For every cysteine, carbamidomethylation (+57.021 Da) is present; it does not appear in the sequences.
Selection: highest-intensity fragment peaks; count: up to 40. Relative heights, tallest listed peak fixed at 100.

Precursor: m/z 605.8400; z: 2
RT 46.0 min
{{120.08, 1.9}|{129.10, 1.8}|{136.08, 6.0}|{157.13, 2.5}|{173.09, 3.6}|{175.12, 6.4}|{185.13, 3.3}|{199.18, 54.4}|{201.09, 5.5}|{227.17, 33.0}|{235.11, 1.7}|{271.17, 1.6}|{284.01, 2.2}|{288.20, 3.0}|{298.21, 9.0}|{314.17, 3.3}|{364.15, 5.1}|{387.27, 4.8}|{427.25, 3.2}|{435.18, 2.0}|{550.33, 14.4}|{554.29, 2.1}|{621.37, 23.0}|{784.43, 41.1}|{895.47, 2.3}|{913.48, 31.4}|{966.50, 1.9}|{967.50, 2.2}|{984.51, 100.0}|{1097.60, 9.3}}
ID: LLAEYAYVLR
Estimated confidence: fairly high
Elemental formula: C58H91N13O15 | Monoisotopic mass: 1209.6758 Da | Bond coverage: 9 of 9 | Taxon: Homo sapiens
Assigned peaks: 136.08 imm(Y); 157.13 int(LA-CO); 173.09 int(AE-CO); 175.12 y1; 185.13 int(LA); 199.18 a2; 201.09 int(AE); 227.17 b2; 235.11 int(YA); 271.17 y2-NH3; 288.20 y2; 298.21 b3; 314.17 int(LAE); 364.15 int(AEY); 387.27 y3; 427.25 b4; 435.18 int(AEYA); 550.33 y4; 621.37 y5; 784.43 y6; 895.47 y7-H2O; 913.48 y7; 966.50 y8-H2O; 967.50 y8-H2O 13C; 984.51 y8; 1097.60 y9

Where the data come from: Organism of origin: Homo sapiens. Fragmentation type: HCD.